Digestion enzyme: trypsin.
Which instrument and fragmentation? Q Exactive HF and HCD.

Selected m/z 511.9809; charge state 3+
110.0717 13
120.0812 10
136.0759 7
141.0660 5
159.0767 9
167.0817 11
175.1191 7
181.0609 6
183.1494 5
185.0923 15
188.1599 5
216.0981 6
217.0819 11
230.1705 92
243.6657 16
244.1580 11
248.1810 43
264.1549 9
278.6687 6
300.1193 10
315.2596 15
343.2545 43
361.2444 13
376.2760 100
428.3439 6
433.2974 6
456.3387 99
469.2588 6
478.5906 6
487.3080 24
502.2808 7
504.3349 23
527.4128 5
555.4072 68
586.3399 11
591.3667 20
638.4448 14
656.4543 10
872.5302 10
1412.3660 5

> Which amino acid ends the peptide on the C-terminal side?
Lysine, K.

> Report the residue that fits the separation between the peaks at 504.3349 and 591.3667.
Taking the difference yields 87.0318, in agreement with serine (S), residue mass 87.0320.

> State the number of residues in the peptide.
10 residues.

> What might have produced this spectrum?
(tmt)-LLVTTDASQK(tmt)
Match confidence: 99%

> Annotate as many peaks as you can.
- y1, 376.2760
- b2, 456.3387
- tag ion, 230.1705
- b3, 555.4072
- b1, 343.2545
- y2-NH3, 487.3080
- y2, 504.3349
- y3, 591.3667
- a1, 315.2596
- b4-H2O, 638.4448
- y2-NH3²⁺, 244.1580
- TD internal, 217.0819
- b4, 656.4543
- b6, 872.5302
- AS internal, 159.0767
- SQ internal, 216.0981
- a2, 428.3439
- AS-H2O internal, 141.0660
- a3, 527.4128

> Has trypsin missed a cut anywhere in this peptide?
Missed cleavages: none.

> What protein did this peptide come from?
Pyruvate kinase (EMIHUDRAFT_70323, R1FQ88), residues 125 to 134.

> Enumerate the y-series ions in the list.
y1, y2 and y3.